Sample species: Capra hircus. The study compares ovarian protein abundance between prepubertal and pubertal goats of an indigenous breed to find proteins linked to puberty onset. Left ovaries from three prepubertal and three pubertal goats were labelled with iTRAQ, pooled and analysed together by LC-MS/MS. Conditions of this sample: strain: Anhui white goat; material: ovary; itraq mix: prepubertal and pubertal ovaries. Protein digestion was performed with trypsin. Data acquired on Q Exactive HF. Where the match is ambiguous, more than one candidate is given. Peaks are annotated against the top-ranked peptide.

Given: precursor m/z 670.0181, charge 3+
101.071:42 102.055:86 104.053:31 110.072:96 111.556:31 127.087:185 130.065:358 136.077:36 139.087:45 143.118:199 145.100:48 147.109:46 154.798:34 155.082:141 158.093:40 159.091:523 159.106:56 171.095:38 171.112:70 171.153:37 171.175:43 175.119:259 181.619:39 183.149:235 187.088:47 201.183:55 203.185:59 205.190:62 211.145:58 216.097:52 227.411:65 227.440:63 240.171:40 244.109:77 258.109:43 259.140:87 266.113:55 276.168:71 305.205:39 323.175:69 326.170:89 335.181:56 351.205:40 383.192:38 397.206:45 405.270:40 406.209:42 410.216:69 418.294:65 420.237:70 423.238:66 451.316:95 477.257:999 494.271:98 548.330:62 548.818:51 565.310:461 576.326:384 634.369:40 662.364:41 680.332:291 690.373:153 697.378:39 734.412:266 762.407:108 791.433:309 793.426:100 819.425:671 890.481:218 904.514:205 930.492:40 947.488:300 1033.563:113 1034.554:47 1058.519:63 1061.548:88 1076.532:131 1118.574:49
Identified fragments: 175.119 is y1 +R; 276.168 is y2 +T; 423.238 is y3 +F; 494.271 is y4 +A; 565.310 is y5 +A; 680.332 is y6 +D; 793.426 is y7 +I; 397.206 is y7++; 890.481 is y8 +P; 947.488 is y9 +G; 1076.532 is y10 +E; 477.257 is b1 +(itraq8)-D(cam); 576.326 is b2 +V; 762.407 is b3 +W; 819.425 is b4 +G; 1061.548 is b6 +IE; 1118.574 is b7 +G; 158.093 is y1-NH3; 259.140 is y2-NH3; 406.209 is y3-NH3; 1058.519 is y10-H2O; 548.330 is a2; 734.412 is a3; 791.433 is a4; 1033.563 is a6; 127.087 is internal-GP-CO; 143.118 is internal-GI-CO; 155.082 is internal-GP; 171.112 is internal-GI; 183.149 is internal-PI-CO; 211.145 is internal-PI; 244.109 is internal-WG; 258.109 is internal-DAA; 326.170 is internal-PID; 383.192 is internal-GPID; 102.055 is Imm-E; 159.091 is Imm-W
Putative IDs:
#1 (itraq8)-D(cam)VWGIEGPIDAAFTR [favoured, 75%]
#2 other [outside chance, 25%]
Precursor neutral mass: 2007.032 Da